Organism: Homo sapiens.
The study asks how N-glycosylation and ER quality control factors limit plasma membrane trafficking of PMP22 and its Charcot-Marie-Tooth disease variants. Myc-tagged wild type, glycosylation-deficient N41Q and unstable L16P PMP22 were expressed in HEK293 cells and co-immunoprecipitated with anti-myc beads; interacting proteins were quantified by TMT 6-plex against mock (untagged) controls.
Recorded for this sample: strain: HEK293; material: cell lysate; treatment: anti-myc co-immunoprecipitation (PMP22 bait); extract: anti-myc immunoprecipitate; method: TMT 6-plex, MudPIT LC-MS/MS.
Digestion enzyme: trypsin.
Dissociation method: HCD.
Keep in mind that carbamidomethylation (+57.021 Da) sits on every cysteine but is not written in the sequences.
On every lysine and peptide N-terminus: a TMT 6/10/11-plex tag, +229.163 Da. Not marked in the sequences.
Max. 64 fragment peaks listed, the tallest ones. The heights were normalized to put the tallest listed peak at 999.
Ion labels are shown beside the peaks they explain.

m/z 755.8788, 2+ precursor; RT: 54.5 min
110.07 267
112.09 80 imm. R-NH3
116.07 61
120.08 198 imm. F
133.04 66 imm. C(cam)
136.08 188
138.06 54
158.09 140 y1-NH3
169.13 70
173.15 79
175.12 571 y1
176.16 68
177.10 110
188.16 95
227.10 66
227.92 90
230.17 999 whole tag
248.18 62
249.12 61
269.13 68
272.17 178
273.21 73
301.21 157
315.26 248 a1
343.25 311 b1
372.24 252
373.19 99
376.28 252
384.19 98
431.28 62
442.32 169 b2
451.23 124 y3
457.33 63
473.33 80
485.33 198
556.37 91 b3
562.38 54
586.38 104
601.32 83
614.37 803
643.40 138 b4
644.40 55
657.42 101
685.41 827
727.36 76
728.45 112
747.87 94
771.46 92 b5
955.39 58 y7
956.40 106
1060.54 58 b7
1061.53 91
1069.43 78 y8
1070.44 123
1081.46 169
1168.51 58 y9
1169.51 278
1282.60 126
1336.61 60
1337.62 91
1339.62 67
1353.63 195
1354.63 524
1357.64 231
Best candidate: LVNSQCEFER (99%)
Mods: only the fixed ones
Formula: C61[13C]4H104N17[15N]O21S
Precursor mass error: -1.2 ppm
Cleavages seen: 7 of 9
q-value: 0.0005
Source protein: Bromodomain-containing protein 7 (BRD7, Q9NPI1)
Position in protein: 333-342
Precursor neutral mass: 1509.743 Da
Order not shown by the fragments: C6-E7, F8-E9